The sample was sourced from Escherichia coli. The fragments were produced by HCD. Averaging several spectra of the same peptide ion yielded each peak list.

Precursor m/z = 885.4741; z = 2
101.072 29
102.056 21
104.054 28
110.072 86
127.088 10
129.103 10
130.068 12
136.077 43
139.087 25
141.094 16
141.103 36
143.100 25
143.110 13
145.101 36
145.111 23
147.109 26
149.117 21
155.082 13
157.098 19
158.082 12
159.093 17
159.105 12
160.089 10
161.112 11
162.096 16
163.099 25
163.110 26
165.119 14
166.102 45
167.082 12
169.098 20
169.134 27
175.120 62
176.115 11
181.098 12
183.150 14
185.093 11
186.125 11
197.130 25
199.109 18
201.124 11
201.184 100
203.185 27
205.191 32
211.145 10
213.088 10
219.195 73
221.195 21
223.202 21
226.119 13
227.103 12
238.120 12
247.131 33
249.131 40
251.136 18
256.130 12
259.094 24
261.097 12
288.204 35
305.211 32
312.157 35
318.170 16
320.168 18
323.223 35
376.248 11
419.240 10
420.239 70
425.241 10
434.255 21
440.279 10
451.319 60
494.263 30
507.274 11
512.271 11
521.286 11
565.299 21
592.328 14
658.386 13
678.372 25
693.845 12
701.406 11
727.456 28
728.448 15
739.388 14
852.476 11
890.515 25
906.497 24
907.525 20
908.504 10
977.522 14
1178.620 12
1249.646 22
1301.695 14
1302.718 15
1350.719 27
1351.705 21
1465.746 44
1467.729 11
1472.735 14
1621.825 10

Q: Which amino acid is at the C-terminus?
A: R (arginine).

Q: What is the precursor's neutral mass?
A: 1768.934 Da, found by subtracting 1.00728 from the m/z and multiplying the difference by 2.

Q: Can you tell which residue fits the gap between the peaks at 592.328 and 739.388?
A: That is a gap of 147.060, so it matches phenylalanine (F) (residue mass 147.068).

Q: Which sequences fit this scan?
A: {"(+304.21)-DTAFLMEQLELR": 0.99}

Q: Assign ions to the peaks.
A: 175.120 y1; 288.204 y2; 658.386 y5; 1178.620 y9; 1249.646 y10; 1350.719 y11; 420.239 b1; 521.286 b2; 592.328 b3; 739.388 b4; 852.476 b5; 507.274 y8-H2O++; 1465.746 b10-NH3; 101.072 imm. Q; 102.056 imm. E; 104.054 imm. M; 305.211 tag ion; 1351.705 y11 iso1

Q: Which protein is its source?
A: Co-chaperone protein HscB (hscB, P0A6L9), residues 88 to 99.

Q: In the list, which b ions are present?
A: b1, b2, b3, b4 and b5.

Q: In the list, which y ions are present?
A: y1, y2, y5, y9, y10 and y11.